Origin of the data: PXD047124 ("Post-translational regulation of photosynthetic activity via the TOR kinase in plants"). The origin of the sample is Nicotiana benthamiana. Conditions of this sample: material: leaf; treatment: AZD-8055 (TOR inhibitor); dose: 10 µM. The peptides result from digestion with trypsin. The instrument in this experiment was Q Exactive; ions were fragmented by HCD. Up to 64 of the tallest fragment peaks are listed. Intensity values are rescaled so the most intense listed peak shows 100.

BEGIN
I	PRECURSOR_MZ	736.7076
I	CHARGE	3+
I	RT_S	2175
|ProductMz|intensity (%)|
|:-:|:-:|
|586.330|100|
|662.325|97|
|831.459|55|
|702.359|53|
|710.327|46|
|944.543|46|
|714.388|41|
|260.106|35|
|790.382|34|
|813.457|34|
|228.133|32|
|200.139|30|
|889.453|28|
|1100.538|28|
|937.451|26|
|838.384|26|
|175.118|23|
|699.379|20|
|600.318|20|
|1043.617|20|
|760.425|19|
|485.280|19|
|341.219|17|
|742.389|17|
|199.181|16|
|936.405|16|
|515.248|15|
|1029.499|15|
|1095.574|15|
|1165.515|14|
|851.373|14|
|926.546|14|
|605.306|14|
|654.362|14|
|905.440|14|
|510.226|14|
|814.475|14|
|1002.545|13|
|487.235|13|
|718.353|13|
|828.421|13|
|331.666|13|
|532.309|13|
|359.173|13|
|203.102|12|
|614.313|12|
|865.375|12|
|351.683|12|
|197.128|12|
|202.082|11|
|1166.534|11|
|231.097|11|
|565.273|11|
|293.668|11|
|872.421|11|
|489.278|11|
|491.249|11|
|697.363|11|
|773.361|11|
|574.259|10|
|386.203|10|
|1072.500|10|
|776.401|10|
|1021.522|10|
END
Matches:
1. LPMFGCTDATQVLAEVGEAKK [0.90]
PTMs: none
Monoisotopic mass: 2207.0966 Da
Observed mass: 2207.101 Da
Interpreted peaks:
| m/z | ion |
|---|---|
| 341.219 | int QVL |
| 386.203 | int GEAK |
| 532.309 | y5 |
| 586.330 | y11^2 |
| 760.425 | y7 |
| 813.457 | y8-18 |
| 831.459 | y8 |
| 865.375 | b8 |
| 926.546 | y9-18 |
| 936.405 | b9 |
| 944.543 | y9 |
| 1043.617 | y10 |
| 1165.515 | b11 |